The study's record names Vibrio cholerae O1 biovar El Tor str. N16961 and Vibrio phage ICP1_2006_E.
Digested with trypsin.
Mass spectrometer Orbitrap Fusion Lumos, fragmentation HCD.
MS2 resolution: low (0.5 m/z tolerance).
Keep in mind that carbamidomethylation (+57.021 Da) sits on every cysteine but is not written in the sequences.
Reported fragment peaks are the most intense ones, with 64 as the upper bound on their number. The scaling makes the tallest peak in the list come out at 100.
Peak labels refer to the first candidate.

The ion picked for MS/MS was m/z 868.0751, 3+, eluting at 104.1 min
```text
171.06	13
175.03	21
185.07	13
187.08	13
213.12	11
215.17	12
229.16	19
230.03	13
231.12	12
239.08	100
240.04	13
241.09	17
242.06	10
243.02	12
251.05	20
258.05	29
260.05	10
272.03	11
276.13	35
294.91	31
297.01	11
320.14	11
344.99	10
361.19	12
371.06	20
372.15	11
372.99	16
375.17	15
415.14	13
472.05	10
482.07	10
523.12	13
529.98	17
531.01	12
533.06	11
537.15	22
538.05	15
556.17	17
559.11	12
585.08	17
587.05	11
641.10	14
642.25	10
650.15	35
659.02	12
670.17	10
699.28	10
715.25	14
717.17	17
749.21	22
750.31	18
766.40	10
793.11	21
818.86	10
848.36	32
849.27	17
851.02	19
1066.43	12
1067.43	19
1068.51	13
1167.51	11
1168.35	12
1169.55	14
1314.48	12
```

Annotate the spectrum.
ion	m/z
y1	175.03
y2	276.13
y4	537.15
y5	650.15
y6	749.21
y6++	375.17
y7	848.36
y9	1066.43
y10	1167.51
y11	1314.48
b2	258.05
b3	371.06
y7 M+1	849.27

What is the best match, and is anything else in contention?
QEIIDSMGENNGFTSMVVLCTTR
Confidence: high